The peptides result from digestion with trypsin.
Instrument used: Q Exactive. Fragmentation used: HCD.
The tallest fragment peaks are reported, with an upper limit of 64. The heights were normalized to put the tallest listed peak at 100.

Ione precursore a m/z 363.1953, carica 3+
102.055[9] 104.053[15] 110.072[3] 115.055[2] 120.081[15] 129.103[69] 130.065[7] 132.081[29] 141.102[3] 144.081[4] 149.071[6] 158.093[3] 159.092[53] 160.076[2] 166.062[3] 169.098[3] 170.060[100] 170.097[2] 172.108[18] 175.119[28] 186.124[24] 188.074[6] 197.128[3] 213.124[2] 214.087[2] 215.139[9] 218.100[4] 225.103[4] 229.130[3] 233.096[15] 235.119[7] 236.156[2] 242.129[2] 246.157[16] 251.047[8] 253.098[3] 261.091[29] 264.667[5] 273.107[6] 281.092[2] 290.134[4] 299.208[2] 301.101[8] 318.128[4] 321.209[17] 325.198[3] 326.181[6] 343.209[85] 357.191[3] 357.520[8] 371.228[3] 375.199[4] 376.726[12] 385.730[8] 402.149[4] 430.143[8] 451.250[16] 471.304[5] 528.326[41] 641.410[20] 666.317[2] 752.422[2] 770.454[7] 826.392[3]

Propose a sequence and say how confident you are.
WMEIGKPAR
P(correct): 0.99

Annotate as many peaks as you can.
102.055 is imm. E, 104.053 is imm. M, 141.102 is int PA-CO, 158.093 is y1-NH3+, 159.092 is imm. W, 169.098 is int PA, 172.108 is y3++, 175.119 is y1+, 186.124 is int GK, 229.130 is y2-NH3+, 233.096 is int ME-CO, 236.156 is y4++, 246.157 is y2+, 261.091 is int ME, 264.667 is y5++, 290.134 is a2+, 299.208 is int IGK, 318.128 is b2+, 321.209 is y6++, 325.198 is y3-H2O+, 326.181 is y3-NH3+, 343.209 is y3+, 357.191 is precursor-H2O+++, 357.520 is precursor-NH3+++, 376.726 is y7-H2O++, 385.730 is y7++, 451.250 is y8++, 471.304 is y4+, 528.326 is y5+, 641.410 is y6+, 770.454 is y7+